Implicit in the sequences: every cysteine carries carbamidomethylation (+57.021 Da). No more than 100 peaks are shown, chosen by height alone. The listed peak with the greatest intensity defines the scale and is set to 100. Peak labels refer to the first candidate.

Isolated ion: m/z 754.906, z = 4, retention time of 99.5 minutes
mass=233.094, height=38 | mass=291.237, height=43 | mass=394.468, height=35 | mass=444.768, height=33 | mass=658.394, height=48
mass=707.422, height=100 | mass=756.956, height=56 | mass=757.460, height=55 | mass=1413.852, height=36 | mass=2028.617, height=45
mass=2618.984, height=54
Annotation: 291.24: y2, 1413.85: y13, 707.42: y13^2, 756.96: y14^2, 757.46: y14^2 isotope
Top hit: YDPSIGIYGLDFYVVLGR(+10)PGFSIADK(+8)K(+8) (confidence 60%); or none of these (confidence 40%)

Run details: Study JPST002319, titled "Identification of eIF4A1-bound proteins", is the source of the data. Organism of origin: Homo sapiens. The sample: strain: HEK293; material: cells; extract: streptavidin pulldown; silac mix: light naive cells vs heavy SBP-tagged eIF4A1-expressing cells. Enzyme: trypsin. Analysis was carried out on Q Exactive.